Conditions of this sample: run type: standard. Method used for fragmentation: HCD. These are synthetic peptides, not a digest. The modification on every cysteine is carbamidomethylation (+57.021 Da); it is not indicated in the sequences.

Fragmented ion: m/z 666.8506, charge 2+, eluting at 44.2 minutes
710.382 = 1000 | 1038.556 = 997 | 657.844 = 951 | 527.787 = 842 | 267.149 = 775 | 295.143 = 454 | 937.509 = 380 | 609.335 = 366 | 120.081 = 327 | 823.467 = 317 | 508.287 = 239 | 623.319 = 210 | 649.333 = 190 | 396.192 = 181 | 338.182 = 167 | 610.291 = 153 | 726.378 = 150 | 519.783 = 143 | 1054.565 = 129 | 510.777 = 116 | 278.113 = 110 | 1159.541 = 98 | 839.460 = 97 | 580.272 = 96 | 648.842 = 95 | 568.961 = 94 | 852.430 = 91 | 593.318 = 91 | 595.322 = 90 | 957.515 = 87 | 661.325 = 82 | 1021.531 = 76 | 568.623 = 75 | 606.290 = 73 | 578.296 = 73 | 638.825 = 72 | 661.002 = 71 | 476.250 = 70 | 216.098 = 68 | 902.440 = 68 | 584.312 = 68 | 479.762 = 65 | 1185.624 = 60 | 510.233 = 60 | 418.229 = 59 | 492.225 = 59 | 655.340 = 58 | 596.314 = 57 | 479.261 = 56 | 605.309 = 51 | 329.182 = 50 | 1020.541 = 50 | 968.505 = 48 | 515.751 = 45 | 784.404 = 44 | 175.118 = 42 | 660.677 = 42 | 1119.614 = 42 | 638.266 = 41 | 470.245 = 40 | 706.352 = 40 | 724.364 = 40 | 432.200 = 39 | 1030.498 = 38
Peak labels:
m/z 710.38: y6
m/z 1038.56: y9
m/z 657.84: parent-H2O^2
m/z 267.15: a2
m/z 295.14: b2
m/z 937.51: y8
m/z 609.34: y5
m/z 120.08: imm F
m/z 823.47: y7
m/z 508.29: y4
m/z 623.32: b5
m/z 396.19: b3
m/z 338.18: y2
m/z 519.78: y9^2
m/z 510.78: y9-H2O^2
m/z 593.32: y10^2
m/z 595.32: a5
m/z 1021.53: y9-NH3
m/z 606.29: b5-NH3
m/z 476.25: internal-FTNL
m/z 216.10: internal-TN
m/z 584.31: y10-H2O^2
m/z 1185.62: y10
m/z 510.23: b4
m/z 492.23: b4-H2O
m/z 605.31: b5-H2O
m/z 329.18: internal-TNL
m/z 1020.54: y9-H2O
m/z 175.12: y1
m/z 706.35: b6-H2O
m/z 724.36: b6
Plausible peptides:
1) FFTNLTTGIYR, 0.99
Modified residues: none
Monoisotopic mass: 1331.6874 Da
Error: -0.6 ppm
Share of listed intensity explained: 69%